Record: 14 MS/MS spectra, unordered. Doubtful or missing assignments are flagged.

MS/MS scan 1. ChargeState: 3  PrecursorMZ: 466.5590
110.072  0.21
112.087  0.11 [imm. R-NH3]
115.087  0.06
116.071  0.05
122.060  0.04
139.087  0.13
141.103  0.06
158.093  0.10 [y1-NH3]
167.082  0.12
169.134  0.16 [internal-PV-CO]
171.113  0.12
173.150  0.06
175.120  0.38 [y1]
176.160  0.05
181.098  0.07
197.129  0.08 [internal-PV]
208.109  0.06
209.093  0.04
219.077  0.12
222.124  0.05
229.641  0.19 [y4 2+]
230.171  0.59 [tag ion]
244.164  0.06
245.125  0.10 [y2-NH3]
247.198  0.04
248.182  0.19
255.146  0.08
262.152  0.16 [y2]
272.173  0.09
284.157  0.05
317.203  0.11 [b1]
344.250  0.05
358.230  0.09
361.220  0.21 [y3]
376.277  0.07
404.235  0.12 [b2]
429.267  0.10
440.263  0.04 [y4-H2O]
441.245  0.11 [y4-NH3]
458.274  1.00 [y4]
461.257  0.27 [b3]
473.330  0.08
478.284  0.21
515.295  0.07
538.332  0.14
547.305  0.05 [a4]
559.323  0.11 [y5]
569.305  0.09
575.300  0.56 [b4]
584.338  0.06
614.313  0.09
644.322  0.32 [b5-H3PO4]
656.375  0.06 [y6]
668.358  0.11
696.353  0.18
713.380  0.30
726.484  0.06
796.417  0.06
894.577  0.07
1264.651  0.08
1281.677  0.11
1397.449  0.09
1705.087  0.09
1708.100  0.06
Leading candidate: (+229.16)-SSGNS(+79.97)PTPVSR
Reliability: 99%
Mass error: +0.1 ppm
Organism: Homo sapiens
Order not fixed by the main ion series: none

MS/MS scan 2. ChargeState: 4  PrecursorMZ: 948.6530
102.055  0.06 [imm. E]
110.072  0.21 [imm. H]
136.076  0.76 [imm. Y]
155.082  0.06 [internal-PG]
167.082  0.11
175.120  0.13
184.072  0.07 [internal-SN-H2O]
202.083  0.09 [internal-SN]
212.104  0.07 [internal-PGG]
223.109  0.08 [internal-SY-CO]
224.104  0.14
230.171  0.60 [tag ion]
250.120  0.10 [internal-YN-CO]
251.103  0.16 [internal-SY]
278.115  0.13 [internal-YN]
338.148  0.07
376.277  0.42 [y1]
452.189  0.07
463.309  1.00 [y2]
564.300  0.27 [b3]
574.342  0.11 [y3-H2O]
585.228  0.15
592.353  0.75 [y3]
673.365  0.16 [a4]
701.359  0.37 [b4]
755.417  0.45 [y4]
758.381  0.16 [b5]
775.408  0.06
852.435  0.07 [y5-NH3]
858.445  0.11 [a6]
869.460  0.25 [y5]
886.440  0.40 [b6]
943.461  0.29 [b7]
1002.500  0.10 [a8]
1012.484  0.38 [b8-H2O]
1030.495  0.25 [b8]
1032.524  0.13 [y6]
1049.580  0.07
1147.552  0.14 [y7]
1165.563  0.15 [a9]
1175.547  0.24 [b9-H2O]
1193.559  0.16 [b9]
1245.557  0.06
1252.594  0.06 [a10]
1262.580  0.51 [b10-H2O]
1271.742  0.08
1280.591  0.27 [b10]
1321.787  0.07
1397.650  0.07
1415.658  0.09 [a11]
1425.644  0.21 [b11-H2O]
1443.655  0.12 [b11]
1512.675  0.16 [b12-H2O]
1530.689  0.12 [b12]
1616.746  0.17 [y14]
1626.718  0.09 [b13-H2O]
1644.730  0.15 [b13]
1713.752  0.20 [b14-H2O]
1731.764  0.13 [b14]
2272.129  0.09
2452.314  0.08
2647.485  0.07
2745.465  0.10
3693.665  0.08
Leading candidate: (+229.16)-GYNHGQGSYSYSNSYNS(+79.97)PGGGGGSDYNYESK(+229.16)
Reliability: 95%
Mass error: -0.6 ppm
Organism: Homo sapiens
Order not fixed by the main ion series: G1-N3, Y15-S17, P18-S24

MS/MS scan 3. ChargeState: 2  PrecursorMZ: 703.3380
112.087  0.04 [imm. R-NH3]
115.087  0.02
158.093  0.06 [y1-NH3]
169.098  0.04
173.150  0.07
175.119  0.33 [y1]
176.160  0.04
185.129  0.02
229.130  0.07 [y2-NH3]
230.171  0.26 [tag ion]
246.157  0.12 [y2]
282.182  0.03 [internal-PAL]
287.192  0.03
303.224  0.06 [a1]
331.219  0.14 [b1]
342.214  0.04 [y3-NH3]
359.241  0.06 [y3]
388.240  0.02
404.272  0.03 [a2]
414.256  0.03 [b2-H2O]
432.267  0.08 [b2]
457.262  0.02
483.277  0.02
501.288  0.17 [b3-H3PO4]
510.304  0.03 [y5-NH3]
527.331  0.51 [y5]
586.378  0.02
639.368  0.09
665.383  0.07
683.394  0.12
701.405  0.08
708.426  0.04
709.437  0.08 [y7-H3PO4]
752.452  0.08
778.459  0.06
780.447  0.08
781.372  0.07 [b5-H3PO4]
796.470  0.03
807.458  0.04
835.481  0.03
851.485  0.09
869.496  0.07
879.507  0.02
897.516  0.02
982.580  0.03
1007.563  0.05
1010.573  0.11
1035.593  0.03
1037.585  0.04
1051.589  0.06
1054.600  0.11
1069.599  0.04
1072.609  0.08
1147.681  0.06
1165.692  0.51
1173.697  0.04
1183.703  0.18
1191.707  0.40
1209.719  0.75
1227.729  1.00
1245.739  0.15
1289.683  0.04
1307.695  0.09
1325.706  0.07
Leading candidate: (+229.16)-TTS(+79.97)IS(+79.97)PALAR
Reliability: 75%
Other candidates: (+229.16)-TT(+79.97)SIS(+79.97)PALAR (confidence 20%)
Organism: Homo sapiens

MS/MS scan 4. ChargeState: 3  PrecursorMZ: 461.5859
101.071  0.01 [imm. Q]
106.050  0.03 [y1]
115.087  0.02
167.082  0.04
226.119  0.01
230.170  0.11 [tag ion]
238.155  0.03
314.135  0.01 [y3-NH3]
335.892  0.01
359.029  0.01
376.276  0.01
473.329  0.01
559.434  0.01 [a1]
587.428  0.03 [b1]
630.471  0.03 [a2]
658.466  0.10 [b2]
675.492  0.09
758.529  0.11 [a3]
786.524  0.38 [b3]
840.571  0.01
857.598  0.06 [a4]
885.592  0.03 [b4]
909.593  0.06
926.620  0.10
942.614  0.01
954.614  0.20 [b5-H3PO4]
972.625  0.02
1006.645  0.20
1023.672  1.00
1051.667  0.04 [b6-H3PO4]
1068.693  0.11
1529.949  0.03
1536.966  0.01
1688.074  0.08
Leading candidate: (+229.16)-K(+229.16)AQVS(+79.97)PQS
Reliability: 95%
Mass error: -1.0 ppm
Organism: Homo sapiens
Order not fixed by the main ion series: S5-Q7

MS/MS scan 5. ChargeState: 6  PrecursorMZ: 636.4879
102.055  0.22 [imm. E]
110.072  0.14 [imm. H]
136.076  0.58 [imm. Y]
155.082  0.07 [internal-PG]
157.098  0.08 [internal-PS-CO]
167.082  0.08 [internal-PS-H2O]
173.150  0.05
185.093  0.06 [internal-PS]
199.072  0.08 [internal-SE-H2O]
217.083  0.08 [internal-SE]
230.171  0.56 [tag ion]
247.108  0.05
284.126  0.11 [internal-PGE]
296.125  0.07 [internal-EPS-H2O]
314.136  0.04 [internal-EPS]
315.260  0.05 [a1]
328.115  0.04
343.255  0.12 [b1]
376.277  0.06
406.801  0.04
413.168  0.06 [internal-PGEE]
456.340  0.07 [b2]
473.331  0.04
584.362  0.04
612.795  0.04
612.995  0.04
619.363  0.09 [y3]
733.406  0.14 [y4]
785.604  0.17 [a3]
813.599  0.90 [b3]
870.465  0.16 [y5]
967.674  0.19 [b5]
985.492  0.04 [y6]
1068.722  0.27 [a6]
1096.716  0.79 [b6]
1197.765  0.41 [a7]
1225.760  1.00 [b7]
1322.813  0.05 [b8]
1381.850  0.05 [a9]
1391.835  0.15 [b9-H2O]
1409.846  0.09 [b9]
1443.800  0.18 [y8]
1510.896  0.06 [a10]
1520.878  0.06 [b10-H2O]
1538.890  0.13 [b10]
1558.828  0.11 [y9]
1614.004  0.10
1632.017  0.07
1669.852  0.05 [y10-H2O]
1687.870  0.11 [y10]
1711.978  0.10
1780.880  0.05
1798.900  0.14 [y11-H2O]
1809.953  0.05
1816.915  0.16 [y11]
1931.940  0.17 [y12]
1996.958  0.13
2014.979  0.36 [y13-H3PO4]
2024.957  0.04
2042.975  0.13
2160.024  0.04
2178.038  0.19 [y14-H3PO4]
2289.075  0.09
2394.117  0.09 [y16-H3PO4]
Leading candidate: (+229.16)-LLK(+229.16)PGEEPSEYT(+79.97)DEEDTK(+229.16)DHNK(+229.16)QD
Reliability: 98%
Mass error: +0.8 ppm
Organism: Homo sapiens
Order not fixed by the main ion series: P4-G5, Y11-T12, T17-K18, K22-D24

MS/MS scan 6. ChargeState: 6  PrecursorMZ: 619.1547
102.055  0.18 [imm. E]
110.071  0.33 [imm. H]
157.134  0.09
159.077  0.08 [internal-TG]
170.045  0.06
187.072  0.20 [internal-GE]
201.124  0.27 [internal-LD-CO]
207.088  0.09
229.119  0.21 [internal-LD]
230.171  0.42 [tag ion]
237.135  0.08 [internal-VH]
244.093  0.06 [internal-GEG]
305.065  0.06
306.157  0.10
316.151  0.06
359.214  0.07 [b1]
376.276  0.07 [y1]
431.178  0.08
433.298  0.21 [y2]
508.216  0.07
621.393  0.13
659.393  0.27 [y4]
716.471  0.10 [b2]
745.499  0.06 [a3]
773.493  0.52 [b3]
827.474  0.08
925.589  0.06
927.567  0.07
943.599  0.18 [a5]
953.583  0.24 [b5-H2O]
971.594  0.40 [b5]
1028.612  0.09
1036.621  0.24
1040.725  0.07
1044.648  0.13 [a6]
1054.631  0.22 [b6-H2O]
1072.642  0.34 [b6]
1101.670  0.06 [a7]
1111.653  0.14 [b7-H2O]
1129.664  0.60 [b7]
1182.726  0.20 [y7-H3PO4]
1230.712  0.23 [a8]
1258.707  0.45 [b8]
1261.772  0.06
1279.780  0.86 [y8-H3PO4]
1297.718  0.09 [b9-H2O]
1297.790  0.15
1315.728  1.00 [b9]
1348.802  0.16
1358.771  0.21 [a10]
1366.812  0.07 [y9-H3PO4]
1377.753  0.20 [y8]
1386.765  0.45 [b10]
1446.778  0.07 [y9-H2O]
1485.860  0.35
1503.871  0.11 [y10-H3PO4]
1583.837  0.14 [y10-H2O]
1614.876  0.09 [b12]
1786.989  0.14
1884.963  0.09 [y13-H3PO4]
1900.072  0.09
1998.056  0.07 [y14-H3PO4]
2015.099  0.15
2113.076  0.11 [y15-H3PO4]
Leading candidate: (+229.16)-EK(+229.16)GPTTGEGALDLS(+79.97)DVHSPPK(+229.16)S(+79.97)PEGK(+229.16)
Reliability: 70%
Other candidates: (+229.16)-EK(+229.16)GPTTGEGALDLSDVHS(+79.97)PPK(+229.16)S(+79.97)PEGK(+229.16) (confidence 30%)
Organism: Homo sapiens

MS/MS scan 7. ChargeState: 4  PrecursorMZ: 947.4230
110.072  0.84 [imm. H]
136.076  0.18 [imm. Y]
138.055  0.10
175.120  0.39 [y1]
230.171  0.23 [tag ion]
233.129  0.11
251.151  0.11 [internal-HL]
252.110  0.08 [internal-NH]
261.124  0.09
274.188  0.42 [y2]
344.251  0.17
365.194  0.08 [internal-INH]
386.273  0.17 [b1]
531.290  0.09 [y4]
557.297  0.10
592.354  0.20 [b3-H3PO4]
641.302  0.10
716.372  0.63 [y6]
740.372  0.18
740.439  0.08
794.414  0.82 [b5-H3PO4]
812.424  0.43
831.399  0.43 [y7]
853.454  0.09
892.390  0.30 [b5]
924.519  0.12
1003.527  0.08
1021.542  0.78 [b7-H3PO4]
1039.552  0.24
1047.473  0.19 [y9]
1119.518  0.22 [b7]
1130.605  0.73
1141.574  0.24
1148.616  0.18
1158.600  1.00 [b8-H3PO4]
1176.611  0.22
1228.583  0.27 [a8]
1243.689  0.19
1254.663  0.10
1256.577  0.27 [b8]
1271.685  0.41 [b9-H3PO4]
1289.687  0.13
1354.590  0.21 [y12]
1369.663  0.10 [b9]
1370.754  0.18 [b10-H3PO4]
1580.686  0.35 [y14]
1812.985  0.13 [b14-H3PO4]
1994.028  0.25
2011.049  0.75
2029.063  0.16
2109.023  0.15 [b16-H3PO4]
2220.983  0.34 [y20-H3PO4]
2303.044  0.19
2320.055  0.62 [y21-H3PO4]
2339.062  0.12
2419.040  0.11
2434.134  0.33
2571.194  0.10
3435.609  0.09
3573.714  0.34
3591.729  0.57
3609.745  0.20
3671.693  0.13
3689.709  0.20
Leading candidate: (+229.16)-RHS(+79.97)SDINHLVTQGRES(+79.97)PEGSYTDDANQEVR
Reliability: 75%
Other candidates: (+229.16)-RHSS(+79.97)DINHLVTQGRES(+79.97)PEGSYTDDANQEVR (confidence 20%)
Organism: Homo sapiens

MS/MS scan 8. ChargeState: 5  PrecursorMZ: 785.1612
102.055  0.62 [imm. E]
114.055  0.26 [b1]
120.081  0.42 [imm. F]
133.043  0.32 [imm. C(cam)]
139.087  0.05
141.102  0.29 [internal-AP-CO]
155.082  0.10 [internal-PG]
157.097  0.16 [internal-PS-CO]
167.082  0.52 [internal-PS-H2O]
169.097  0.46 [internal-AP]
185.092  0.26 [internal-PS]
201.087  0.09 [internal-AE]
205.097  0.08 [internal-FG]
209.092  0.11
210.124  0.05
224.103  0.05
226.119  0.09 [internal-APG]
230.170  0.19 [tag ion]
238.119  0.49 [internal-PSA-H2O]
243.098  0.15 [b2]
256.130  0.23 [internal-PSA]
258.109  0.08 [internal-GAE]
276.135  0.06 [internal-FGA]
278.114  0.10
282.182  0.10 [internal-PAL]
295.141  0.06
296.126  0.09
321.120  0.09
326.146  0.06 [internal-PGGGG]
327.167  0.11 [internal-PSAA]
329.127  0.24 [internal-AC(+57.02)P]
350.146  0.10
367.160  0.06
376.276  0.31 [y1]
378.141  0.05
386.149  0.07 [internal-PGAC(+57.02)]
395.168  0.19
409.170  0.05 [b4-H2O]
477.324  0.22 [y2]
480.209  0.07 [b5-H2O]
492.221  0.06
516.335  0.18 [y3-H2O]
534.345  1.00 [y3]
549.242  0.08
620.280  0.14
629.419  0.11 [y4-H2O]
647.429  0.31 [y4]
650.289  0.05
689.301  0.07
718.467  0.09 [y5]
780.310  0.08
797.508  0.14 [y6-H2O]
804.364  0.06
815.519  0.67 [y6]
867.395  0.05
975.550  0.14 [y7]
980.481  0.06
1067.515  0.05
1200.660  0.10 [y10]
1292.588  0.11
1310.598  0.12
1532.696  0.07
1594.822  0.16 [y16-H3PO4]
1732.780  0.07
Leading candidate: (+42.01)-AEPSAATQSHSISSSSFGAEPSAPGGGGS(+79.97)PGAC(+57.02)PALGTK(+229.16)
Reliability: 25%
Other candidates: (+42.01)-AEPS(+79.97)AATQSHSISSSSFGAEPSAPGGGGSPGAC(+57.02)PALGTK(+229.16) (confidence 20%); (+42.01)-AEPSAAT(+79.97)QSHSISSSSFGAEPSAPGGGGSPGAC(+57.02)PALGTK(+229.16) (confidence 10%); (+42.01)-AEPSAATQS(+79.97)HSISSSSFGAEPSAPGGGGSPGAC(+57.02)PALGTK(+229.16) (confidence 10%)

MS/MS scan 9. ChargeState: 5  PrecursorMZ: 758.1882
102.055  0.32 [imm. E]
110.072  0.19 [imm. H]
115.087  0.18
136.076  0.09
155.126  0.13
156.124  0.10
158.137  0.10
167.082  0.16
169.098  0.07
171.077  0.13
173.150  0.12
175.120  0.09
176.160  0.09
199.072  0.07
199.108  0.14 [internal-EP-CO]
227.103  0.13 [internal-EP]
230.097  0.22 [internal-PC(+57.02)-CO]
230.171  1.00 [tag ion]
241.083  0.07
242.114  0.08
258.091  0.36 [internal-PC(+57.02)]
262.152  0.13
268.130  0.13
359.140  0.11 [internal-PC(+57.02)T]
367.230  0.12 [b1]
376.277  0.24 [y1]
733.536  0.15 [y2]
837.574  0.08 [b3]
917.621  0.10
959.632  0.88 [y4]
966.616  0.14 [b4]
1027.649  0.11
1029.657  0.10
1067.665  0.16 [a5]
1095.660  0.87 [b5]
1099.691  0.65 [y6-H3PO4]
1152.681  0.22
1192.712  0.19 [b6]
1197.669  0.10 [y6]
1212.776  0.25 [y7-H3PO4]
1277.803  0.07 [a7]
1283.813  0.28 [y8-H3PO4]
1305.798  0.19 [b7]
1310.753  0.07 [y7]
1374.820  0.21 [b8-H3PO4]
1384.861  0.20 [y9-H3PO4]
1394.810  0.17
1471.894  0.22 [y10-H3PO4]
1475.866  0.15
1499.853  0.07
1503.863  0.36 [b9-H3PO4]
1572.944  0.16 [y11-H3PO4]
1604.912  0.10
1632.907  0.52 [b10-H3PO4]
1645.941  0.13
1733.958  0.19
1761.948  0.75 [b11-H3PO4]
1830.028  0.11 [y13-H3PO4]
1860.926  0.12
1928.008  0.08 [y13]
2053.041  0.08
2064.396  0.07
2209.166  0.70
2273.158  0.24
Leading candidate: (+229.16)-HIK(+229.16)EEPLS(+79.97)EEEPC(+57.02)TSTAIAS(+79.97)PEK(+229.16)K(+229.16)
Reliability: 99%
Mass error: +0.9 ppm
Organism: Homo sapiens
Order not fixed by the main ion series: I2-K3, S8-E11, P12-A17, A19-S20, P21-E22

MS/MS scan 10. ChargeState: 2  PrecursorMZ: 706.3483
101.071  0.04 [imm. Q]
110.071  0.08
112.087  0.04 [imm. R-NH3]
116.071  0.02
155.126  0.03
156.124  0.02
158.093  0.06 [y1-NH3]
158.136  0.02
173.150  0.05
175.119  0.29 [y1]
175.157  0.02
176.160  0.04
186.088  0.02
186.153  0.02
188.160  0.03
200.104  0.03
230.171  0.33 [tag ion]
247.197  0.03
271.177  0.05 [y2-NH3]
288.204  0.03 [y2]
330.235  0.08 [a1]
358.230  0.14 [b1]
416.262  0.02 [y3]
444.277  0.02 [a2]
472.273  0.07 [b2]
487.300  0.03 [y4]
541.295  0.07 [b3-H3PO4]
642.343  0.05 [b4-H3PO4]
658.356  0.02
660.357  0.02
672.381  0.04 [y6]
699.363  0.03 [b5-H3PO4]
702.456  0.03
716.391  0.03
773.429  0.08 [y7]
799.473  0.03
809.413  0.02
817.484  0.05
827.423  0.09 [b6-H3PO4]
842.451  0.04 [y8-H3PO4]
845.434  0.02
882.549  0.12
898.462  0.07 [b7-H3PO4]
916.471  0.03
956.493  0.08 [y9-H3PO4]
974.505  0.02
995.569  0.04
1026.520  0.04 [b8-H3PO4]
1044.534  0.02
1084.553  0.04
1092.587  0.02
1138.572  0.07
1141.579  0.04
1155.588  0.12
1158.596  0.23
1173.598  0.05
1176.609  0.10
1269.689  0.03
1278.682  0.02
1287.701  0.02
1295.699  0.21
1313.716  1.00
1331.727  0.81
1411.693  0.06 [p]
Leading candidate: (+229.16)-QNS(+79.97)TGQAQIR
Reliability: 99%
Mass error: +0.1 ppm
Organism: Homo sapiens
Order not fixed by the main ion series: G5-Q6

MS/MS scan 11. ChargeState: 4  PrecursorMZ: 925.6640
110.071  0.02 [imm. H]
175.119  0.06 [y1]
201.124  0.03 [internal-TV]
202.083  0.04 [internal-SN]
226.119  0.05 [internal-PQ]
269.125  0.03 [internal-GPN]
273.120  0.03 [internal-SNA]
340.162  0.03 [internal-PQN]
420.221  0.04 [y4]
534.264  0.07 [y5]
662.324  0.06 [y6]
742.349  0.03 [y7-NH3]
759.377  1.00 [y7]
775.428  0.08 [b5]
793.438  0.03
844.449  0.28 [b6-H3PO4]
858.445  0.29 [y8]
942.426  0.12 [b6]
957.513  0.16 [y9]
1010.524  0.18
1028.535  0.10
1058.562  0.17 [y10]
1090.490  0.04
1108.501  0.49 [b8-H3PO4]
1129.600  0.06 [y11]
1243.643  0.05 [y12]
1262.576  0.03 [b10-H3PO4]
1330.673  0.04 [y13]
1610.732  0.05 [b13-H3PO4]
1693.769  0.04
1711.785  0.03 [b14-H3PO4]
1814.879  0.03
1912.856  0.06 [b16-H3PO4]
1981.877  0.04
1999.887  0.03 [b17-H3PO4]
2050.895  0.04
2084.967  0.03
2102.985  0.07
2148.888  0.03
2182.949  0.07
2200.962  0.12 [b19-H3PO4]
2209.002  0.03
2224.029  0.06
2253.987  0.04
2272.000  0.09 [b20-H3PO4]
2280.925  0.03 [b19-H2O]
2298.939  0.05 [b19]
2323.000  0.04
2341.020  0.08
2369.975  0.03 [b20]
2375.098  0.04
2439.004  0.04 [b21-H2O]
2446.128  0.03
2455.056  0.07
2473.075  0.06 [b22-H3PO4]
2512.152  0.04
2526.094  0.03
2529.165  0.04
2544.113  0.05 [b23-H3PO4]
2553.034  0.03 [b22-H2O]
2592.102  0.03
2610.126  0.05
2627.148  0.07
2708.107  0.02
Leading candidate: (+229.16)-SSSQRS(+79.97)PS(+79.97)PGPNHTSNSSNASNATVVPQNSSAR
Reliability: 90%
Mass error: -0.1 ppm
Organism: Homo sapiens
Order not fixed by the main ion series: S1-R5, P7-N19, S30-A32

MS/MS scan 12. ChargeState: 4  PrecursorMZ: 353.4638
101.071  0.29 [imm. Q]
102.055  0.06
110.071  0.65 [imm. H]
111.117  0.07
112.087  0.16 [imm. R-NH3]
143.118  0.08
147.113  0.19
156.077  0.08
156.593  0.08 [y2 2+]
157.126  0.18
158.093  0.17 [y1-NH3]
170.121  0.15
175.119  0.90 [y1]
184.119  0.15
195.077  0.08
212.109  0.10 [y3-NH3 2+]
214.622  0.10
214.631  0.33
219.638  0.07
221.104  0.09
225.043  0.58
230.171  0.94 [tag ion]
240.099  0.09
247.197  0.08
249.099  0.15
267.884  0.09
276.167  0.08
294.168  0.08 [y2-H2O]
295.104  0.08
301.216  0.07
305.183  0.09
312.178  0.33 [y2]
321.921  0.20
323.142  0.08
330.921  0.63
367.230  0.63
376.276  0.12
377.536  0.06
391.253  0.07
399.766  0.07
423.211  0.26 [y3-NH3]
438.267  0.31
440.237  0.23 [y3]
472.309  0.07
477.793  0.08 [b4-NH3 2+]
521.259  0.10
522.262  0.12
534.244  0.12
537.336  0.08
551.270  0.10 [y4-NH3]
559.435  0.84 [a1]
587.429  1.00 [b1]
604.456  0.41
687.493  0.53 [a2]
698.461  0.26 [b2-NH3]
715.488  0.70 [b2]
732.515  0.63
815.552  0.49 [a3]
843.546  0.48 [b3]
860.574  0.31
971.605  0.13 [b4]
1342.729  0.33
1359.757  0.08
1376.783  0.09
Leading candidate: (+229.16)-K(+229.16)QQQQHR
Reliability: 99%
Mass error: +0.3 ppm
Organism: Homo sapiens
Order not fixed by the main ion series: none

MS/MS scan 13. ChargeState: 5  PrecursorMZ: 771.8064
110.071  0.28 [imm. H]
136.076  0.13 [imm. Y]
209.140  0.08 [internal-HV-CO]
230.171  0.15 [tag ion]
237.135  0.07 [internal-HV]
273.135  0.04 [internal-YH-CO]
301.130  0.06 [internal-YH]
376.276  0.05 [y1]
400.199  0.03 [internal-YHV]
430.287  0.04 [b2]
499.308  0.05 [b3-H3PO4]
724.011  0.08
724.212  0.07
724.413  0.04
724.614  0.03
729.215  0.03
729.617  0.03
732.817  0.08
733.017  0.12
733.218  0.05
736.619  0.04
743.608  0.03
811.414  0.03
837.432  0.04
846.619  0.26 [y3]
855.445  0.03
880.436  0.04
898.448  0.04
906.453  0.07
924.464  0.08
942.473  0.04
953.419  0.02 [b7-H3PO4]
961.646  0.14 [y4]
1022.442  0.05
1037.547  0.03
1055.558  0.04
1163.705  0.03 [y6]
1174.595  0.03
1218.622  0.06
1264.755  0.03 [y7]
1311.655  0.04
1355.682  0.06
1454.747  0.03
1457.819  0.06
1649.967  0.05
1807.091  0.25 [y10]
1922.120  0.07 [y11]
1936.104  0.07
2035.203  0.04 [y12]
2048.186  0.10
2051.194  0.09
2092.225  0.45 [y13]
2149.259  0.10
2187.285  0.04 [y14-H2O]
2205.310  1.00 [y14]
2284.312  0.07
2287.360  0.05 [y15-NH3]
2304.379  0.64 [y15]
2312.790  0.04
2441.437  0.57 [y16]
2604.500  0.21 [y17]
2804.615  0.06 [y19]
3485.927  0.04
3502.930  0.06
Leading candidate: (+229.16)-SLS(+79.97)TS(+79.97)GESLYHVLGLDK(+229.16)NATSDDIK(+229.16)K(+229.16)
Reliability: 45%
Other candidates: (+229.16)-SLS(+79.97)T(+79.97)SGESLYHVLGLDK(+229.16)NATSDDIK(+229.16)K(+229.16) (confidence 25%); (+229.16)-SLST(+79.97)S(+79.97)GESLYHVLGLDK(+229.16)NATSDDIK(+229.16)K(+229.16) (confidence 10%); (+229.16)-SLS(+79.97)TSGES(+79.97)LYHVLGLDK(+229.16)NATSDDIK(+229.16)K(+229.16) (confidence 5%)
Organism: Homo sapiens

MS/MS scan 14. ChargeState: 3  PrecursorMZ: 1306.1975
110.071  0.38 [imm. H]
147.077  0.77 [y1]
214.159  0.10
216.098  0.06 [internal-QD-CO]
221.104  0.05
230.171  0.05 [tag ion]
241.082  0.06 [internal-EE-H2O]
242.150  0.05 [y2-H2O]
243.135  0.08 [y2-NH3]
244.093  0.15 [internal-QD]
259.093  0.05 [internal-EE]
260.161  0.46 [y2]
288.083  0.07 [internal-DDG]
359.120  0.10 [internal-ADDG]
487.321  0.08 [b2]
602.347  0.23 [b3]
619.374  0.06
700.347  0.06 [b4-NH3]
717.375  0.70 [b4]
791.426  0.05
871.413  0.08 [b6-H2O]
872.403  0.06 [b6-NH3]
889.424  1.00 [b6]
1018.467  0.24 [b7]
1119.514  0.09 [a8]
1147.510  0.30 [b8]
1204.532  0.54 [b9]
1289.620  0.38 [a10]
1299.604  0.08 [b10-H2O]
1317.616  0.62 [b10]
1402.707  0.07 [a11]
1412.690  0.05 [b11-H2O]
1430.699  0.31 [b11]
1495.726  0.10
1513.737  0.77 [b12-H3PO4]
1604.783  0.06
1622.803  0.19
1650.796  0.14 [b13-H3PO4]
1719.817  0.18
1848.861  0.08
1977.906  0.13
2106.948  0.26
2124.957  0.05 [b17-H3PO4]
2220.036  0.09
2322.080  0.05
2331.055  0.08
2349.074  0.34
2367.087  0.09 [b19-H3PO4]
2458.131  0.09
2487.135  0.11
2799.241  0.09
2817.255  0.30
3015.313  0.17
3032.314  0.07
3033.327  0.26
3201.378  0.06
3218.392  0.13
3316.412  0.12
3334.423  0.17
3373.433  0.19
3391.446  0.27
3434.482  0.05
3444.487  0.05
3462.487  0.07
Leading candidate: (+229.16)-TRDDGDEEGLLT(+79.97)HSEEELEHS(+79.97)QDTDADDGALQ
Reliability: 55%
Other candidates: (+229.16)-TRDDGDEEGLLT(+79.97)HSEEELEHSQDT(+79.97)DADDGALQ (confidence 20%); (+229.16)-TRDDGDEEGLLTHS(+79.97)EEELEHS(+79.97)QDTDADDGALQ (confidence 15%); (+229.16)-TRDDGDEEGLLTHS(+79.97)EEELEHSQDT(+79.97)DADDGALQ (confidence 5%)
Organism: Homo sapiens

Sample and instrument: The sample originates from Homo sapiens. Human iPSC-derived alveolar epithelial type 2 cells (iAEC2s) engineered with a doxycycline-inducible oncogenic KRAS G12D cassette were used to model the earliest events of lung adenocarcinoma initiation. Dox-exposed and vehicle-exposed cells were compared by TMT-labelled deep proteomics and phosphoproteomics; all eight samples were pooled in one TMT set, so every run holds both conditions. Proteolysis was carried out with trypsin. Measurements were performed with Q Exactive HF-X as the instrument. Charge deconvolution was applied to those fragments whose charge was readable.